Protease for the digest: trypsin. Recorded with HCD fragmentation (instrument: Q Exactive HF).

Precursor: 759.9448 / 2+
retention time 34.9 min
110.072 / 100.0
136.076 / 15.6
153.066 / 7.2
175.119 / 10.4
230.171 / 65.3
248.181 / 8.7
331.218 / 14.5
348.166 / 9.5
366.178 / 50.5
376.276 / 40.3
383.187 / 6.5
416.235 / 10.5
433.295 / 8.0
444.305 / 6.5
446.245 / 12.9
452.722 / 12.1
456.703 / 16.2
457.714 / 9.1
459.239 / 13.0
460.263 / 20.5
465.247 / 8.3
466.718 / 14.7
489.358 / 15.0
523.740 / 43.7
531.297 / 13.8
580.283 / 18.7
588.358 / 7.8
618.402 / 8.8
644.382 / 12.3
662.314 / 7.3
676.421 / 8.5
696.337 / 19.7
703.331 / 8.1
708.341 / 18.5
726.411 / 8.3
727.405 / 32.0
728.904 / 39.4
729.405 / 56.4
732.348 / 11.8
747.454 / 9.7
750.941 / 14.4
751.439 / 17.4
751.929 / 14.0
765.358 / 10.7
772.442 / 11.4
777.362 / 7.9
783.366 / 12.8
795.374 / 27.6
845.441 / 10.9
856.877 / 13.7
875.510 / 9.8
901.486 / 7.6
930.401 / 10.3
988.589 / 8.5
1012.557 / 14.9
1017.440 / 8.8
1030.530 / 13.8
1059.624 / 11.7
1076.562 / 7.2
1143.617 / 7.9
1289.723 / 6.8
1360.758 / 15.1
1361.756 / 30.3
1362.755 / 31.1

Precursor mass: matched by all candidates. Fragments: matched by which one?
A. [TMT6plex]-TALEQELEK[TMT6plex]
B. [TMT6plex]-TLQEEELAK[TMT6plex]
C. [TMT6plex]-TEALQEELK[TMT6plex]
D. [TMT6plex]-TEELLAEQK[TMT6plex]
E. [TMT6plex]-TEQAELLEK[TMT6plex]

C: [TMT6plex]-TEALQEELK[TMT6plex].

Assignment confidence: almost certain, 99%
Assigned peaks:
intact tag	230.171
b1	331.218
y1	376.276
b2	460.263
y2	489.358
b3	531.297
y3	618.402
b4	644.382
y4	747.454
prec-18^2	750.941
prec-17^2	751.439
b5	772.442
y5	875.510
b6	901.486
y6	988.589
b7	1030.530
y7	1059.624
b8	1143.617